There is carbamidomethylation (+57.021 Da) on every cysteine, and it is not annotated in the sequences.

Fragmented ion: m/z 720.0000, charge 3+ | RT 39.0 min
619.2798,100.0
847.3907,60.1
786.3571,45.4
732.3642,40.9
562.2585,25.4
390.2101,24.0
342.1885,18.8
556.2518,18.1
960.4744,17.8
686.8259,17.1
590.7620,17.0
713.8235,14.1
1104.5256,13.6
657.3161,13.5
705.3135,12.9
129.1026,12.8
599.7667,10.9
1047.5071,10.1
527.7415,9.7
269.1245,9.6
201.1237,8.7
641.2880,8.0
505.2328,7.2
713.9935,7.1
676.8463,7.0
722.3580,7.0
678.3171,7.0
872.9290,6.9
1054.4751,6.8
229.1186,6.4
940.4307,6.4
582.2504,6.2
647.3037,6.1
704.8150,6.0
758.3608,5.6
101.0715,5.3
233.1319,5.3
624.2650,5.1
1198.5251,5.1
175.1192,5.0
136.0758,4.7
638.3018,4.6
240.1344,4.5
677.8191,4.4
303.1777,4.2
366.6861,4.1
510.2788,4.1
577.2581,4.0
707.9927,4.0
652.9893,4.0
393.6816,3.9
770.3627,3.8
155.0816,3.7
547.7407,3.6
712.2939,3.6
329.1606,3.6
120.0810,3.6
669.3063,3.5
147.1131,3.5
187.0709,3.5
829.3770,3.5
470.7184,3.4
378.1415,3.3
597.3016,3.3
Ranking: {"AGGRPAM[Oxidation]EPGNGSLDLGGDSAGR": "confident"}
PTMs: oxidation on M7; Formula: C85H140N30O34S; Precursor mass error: -4.0 ppm; Intensity explained: 86%; Backbone bonds with an ion: 17 of 22; Species: Homo sapiens; Observed mass: 2156.978 Da
Assignments:
101.0715,a2
155.0816,int PG
175.1192,y1
201.1237,int SL
229.1186,int LD
269.1245,int PGN
303.1777,y3
329.1606,b7 2+
342.1885,b4
366.6861,y8 2+
390.2101,y4
393.6816,b8 2+
470.7184,b10 2+
505.2328,y5
510.2788,b6
527.7415,b11 2+
547.7407,b12-NH3 2+
556.2518,b12 2+
562.2585,y6
590.7620,b13-H2O 2+
599.7667,b13 2+
619.2798,y7
638.3018,y14 2+
647.3037,b14-H2O 2+
657.3161,b7
677.8191,y15-H2O 2+
678.3171,y15-NH3 2+
686.8259,y15 2+
704.8150,b15-H2O 2+
705.3135,b15-NH3 2+
713.8235,b15 2+
713.9935,precursor-H2O 3+
722.3580,b8-CH4SO
732.3642,y8
758.3608,a8
770.3627,b16 2+
786.3571,b8
829.3770,y9-H2O
847.3907,y9
940.4307,b10
960.4744,y10
1047.5071,y11
1054.4751,b11
1104.5256,y12
1198.5251,b13

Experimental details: This sample is of Homo sapiens origin. Experimental condition: strain: K562; material: nuclear fraction; extract: total protein; method: nanoLC-MS/MS Q Exactive Plus, data-dependent. Ion dissociation was performed by HCD.